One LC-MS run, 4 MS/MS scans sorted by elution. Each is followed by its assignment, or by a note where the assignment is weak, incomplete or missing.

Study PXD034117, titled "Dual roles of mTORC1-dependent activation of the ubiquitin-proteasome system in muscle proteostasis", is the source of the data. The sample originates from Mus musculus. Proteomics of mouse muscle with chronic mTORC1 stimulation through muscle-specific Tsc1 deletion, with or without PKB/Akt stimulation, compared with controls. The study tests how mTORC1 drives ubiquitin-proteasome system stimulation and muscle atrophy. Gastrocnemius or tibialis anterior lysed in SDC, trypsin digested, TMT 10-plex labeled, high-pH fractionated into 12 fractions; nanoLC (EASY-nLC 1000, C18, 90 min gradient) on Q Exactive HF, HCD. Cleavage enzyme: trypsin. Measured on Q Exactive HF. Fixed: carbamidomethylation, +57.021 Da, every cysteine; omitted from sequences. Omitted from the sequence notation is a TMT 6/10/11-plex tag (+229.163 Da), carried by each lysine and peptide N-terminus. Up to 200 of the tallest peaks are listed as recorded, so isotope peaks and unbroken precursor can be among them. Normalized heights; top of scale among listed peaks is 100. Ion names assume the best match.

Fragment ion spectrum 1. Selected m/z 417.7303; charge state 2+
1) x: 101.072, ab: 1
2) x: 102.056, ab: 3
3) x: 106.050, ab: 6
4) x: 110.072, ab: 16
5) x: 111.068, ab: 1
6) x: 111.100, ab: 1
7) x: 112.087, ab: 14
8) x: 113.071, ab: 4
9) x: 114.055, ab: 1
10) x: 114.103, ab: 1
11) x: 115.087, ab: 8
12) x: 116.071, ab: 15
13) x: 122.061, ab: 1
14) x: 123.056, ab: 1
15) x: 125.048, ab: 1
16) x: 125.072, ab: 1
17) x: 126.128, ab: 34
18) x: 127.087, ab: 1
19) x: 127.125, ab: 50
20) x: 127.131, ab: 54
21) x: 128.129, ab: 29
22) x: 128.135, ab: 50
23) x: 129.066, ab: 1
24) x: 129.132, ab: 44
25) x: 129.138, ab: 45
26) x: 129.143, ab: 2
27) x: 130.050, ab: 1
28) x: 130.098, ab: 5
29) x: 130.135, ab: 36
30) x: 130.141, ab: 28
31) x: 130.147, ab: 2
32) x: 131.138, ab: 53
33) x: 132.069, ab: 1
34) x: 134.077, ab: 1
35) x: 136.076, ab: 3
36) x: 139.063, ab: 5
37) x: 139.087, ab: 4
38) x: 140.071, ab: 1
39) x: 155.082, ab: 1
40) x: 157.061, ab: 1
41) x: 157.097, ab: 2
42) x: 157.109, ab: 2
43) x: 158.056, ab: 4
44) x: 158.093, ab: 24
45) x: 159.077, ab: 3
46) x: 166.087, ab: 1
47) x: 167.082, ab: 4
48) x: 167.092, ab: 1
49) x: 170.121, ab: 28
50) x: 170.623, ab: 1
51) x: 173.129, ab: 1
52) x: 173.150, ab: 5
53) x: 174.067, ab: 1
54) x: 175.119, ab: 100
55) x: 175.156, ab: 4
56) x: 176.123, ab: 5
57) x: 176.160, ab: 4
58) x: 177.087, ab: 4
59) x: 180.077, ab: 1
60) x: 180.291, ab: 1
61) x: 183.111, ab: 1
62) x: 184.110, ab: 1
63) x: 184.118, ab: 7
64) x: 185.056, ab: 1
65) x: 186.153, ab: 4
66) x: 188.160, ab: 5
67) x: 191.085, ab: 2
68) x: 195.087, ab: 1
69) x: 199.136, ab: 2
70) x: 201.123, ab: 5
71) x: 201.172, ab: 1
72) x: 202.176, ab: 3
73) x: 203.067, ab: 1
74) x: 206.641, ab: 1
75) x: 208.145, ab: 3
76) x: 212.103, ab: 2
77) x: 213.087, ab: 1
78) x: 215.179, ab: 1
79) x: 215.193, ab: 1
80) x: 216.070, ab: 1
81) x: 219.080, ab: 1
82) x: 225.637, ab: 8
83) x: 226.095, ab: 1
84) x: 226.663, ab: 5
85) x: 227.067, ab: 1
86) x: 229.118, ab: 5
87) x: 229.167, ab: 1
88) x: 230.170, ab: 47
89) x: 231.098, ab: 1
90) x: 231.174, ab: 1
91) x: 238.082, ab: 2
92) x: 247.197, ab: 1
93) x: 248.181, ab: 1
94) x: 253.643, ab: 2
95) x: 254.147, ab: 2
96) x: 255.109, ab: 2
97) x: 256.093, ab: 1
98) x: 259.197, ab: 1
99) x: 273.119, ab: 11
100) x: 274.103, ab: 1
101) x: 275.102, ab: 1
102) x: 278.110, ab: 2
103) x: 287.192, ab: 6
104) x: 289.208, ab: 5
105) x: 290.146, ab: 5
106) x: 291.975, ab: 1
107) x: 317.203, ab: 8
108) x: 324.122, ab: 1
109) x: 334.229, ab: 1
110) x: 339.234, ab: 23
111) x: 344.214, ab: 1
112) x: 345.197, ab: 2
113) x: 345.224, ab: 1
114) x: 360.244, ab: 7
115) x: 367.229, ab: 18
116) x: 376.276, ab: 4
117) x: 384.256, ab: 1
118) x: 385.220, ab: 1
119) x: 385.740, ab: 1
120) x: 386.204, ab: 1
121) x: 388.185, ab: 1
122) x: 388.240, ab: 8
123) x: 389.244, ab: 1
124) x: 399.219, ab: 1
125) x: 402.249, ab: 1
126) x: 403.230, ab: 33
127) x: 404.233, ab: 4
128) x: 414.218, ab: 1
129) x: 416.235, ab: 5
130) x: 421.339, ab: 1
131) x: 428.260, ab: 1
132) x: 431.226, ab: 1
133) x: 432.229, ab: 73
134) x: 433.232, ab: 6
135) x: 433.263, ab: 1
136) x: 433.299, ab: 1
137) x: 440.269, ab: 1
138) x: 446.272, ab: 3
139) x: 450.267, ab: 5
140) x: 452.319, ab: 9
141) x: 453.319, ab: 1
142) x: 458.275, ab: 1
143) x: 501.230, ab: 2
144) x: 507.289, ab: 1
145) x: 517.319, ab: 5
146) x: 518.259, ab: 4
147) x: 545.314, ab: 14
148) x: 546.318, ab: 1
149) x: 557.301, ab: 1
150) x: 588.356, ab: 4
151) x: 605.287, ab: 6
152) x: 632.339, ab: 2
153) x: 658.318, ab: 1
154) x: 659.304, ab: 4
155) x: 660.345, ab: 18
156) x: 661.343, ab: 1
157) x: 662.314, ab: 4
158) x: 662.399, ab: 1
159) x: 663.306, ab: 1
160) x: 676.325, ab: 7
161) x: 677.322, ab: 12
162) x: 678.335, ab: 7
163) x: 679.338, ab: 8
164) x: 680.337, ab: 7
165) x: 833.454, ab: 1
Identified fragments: none made
Putative IDs: no reliable match

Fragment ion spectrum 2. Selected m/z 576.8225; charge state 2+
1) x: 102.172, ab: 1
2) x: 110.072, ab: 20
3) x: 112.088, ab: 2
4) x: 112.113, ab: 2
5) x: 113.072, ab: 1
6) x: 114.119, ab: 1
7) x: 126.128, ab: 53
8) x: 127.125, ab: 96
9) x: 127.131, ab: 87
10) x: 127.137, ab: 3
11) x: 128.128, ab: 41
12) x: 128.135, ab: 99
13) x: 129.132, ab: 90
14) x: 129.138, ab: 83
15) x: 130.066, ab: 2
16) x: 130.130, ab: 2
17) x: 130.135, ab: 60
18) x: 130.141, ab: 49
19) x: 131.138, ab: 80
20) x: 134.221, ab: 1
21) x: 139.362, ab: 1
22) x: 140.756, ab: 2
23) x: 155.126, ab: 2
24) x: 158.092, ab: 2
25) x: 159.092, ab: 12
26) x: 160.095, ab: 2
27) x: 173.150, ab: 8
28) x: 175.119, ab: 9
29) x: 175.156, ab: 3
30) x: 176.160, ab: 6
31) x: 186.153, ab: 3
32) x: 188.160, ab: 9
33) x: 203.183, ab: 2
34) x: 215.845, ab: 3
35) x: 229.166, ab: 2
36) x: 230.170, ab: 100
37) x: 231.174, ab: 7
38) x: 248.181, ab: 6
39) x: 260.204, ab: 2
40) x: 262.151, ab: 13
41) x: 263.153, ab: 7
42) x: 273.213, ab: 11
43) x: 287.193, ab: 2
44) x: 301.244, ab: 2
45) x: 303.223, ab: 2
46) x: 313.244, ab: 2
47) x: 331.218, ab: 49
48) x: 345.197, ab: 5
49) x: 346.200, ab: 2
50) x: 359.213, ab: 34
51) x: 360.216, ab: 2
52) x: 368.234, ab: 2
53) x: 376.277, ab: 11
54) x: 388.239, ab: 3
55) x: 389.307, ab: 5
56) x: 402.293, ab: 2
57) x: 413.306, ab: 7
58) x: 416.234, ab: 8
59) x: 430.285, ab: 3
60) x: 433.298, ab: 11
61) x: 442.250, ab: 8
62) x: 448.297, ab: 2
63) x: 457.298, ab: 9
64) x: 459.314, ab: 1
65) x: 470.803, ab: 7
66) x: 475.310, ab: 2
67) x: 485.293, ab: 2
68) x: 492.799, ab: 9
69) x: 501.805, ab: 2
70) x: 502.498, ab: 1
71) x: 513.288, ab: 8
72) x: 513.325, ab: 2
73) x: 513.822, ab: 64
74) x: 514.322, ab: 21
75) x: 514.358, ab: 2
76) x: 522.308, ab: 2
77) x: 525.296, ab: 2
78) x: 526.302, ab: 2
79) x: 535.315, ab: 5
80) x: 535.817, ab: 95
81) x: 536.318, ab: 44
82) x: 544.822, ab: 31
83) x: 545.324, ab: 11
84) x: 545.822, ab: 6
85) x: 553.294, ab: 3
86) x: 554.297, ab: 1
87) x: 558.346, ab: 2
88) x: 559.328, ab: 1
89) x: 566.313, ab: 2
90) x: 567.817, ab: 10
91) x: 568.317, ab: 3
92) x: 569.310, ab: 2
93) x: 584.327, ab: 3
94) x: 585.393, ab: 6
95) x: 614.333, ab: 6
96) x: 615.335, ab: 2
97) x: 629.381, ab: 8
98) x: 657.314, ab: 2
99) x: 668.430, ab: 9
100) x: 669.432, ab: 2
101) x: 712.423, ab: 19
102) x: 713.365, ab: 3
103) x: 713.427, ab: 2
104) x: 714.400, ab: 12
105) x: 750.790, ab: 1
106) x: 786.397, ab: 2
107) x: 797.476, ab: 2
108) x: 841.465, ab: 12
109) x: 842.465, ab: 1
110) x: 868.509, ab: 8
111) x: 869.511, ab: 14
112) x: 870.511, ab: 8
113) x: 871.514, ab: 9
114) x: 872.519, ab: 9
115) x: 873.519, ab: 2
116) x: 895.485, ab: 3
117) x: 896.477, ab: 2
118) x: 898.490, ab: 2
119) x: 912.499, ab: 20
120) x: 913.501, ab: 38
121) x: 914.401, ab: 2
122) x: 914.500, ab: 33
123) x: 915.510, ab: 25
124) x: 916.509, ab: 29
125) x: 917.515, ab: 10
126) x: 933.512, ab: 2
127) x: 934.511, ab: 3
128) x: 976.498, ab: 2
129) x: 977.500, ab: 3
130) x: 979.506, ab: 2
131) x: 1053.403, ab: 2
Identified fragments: none made
Putative IDs: not identified

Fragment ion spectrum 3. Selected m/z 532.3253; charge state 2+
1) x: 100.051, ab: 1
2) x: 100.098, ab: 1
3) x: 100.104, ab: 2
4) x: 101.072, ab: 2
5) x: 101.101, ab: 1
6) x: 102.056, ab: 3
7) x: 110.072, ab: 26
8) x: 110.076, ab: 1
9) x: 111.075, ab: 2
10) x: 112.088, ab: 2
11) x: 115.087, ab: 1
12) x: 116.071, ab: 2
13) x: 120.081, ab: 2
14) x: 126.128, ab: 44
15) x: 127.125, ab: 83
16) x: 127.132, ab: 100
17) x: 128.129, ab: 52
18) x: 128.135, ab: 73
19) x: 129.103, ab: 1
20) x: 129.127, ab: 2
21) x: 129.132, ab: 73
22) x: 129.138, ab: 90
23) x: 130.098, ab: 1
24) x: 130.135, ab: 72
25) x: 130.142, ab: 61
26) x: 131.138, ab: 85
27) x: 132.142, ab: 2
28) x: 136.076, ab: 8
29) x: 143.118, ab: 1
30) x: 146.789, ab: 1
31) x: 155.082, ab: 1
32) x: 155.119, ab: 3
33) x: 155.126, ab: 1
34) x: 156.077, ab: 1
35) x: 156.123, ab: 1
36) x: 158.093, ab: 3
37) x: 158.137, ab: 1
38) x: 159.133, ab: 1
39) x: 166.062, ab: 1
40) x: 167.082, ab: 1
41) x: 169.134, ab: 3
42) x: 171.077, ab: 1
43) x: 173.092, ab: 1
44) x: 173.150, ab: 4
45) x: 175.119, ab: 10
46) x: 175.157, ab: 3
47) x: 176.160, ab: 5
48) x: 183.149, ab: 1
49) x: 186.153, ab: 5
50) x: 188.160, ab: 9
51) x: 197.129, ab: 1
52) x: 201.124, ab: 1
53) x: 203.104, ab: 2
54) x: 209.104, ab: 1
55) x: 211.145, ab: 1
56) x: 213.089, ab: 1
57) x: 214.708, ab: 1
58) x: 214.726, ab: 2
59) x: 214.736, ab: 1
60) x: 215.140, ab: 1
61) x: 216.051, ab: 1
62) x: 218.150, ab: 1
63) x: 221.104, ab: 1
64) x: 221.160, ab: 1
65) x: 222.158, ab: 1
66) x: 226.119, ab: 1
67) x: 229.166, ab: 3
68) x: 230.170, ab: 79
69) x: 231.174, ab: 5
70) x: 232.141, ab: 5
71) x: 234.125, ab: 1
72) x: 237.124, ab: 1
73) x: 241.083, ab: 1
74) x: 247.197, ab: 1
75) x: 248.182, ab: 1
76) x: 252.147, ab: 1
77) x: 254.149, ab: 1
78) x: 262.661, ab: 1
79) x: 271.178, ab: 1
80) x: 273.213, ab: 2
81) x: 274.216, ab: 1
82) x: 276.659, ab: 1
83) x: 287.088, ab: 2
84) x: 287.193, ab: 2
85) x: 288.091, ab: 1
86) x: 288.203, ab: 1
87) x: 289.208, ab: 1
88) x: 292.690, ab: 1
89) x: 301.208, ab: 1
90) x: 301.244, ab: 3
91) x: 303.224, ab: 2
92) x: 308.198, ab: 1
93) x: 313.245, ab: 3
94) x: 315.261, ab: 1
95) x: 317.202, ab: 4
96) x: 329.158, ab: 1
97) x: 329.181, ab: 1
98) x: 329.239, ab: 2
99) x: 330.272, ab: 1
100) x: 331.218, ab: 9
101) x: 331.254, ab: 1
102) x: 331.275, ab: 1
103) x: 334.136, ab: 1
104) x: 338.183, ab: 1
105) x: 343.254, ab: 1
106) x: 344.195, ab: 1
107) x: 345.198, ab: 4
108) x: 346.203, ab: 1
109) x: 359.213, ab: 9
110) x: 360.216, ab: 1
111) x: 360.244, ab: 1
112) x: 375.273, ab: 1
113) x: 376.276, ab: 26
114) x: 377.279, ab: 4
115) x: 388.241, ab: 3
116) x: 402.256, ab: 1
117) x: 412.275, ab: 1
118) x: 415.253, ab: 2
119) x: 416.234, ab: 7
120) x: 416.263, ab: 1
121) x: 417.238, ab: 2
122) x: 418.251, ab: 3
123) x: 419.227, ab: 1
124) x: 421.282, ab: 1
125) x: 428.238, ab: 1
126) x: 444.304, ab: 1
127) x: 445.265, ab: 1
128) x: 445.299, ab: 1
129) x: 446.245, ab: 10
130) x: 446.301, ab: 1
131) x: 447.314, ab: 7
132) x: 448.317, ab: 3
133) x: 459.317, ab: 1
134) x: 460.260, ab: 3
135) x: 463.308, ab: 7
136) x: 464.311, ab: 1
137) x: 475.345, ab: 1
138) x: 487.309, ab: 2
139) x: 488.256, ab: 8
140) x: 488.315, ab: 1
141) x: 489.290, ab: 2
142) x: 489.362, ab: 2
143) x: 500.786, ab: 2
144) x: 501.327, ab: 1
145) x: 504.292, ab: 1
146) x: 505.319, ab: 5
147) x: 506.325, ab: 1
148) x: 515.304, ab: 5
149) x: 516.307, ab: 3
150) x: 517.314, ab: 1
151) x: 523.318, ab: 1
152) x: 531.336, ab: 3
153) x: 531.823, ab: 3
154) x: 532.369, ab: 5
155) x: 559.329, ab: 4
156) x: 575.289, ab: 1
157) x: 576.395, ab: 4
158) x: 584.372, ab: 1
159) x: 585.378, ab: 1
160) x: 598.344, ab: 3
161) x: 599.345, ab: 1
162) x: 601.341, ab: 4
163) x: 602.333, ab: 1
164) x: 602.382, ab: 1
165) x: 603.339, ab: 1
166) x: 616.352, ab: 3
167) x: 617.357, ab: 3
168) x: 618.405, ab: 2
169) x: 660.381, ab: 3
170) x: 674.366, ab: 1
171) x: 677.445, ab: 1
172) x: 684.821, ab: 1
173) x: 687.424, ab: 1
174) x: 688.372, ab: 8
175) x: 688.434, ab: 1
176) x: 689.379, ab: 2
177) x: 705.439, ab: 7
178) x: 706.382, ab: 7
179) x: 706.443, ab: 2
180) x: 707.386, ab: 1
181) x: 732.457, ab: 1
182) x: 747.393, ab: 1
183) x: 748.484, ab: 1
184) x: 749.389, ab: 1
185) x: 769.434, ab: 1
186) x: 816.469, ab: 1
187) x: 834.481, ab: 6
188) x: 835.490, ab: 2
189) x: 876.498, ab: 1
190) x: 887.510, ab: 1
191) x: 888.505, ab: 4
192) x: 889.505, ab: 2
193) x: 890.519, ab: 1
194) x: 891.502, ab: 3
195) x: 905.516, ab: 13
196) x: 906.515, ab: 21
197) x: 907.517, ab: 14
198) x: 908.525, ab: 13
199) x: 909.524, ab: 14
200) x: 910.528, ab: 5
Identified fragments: none made
Putative IDs: no peptide assigned

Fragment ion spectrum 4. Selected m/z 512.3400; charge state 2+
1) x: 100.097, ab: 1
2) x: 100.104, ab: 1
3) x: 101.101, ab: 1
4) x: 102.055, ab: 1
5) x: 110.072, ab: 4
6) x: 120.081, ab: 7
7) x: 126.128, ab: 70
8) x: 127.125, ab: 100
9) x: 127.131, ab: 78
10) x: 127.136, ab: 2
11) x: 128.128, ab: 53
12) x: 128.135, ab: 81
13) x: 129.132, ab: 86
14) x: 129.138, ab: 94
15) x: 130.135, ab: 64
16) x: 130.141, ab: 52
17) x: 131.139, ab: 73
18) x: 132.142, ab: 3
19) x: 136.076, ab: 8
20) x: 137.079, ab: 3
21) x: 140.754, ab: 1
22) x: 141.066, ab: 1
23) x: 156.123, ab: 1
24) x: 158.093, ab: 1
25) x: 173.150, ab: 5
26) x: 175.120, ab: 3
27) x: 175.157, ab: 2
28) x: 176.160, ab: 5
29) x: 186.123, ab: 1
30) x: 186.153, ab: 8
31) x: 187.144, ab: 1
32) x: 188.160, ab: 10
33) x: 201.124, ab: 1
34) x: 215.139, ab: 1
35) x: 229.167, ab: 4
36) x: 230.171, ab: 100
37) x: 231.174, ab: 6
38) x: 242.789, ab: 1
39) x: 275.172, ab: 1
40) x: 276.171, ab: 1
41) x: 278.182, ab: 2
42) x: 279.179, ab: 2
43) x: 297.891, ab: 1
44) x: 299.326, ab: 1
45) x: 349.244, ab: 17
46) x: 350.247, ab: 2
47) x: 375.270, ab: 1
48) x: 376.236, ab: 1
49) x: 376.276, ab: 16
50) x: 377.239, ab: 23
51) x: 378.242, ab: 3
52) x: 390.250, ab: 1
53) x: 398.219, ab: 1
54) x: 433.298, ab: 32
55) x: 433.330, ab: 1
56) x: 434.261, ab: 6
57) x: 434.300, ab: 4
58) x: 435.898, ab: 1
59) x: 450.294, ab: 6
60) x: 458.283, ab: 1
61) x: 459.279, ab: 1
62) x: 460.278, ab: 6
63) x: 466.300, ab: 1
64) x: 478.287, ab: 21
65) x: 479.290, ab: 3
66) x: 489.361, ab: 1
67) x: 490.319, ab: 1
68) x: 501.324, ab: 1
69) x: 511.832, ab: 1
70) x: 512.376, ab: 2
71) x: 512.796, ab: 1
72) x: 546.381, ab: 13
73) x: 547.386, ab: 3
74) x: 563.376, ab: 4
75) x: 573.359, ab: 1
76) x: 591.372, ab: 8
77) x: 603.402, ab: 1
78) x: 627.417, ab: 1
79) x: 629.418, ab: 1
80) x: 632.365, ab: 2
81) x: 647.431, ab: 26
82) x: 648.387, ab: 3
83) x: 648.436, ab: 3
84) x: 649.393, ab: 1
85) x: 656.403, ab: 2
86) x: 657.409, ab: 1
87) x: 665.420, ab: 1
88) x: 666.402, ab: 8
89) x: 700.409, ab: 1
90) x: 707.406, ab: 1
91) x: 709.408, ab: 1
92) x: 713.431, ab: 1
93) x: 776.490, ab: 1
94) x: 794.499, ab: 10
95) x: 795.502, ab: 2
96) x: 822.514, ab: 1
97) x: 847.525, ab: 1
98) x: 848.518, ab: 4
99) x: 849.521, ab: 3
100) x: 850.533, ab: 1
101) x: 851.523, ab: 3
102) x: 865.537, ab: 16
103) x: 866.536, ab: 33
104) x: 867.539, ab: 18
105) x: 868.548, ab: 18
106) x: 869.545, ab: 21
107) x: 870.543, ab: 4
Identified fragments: none made
Putative IDs: unknown